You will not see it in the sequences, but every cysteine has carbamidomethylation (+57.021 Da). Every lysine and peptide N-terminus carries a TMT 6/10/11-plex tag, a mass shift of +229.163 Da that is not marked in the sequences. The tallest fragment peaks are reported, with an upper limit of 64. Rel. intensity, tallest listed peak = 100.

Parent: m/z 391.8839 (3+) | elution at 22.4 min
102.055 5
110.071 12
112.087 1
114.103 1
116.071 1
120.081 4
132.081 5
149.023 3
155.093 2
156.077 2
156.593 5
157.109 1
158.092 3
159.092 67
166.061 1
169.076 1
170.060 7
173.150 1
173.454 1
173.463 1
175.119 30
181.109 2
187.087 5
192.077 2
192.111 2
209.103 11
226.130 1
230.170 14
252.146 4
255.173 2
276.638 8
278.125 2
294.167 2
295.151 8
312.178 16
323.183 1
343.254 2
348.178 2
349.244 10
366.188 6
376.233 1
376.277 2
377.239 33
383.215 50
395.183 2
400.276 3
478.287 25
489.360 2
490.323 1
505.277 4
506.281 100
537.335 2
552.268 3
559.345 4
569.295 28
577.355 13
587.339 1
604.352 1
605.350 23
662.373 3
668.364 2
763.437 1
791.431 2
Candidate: FEVWAHR - 99%
PTMs: only the fixed ones; Formula: C53[13C]4H81N14[15N]O12; Intensity explained: 88%; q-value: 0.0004; Protein match: Alpha-mannosidase 2C1 (MAN2C1, Q9NTJ4); Location: 848-854; Organism: Homo sapiens
Labelled peaks: y1 at 175.119, y2 at 312.178, y2^2+ at 156.593, y3 at 383.215, y3^2+ at 192.111, y4 at 569.295, y5 at 668.364, b1 at 377.239, b2 at 506.281, b3 at 605.350, b4 at 791.431, y1-H2O at 157.109, y1-NH3 at 158.092, y2-H2O at 294.167, y2-NH3 at 295.151, y3-NH3 at 366.188, y4-NH3 at 552.268, y4-NH3^2+ at 276.638, b3-H2O at 587.339, a1 at 349.244, a2 at 478.287, a3 at 577.355, a4 at 763.437, int(AH-CO) at 181.109, int(AH) at 209.103, int(WAH) at 395.183, imm. E at 102.055, imm. H at 110.071, imm. R-NH3 at 112.087, imm. F at 120.081, imm. W at 159.092, intact tag at 230.170

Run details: The specimen is from Homo sapiens. Sample conditions: material: sperm from semen; clinical group: normal. The protease used was trypsin. Acquisition details: instrument Orbitrap Fusion, fragmentation HCD.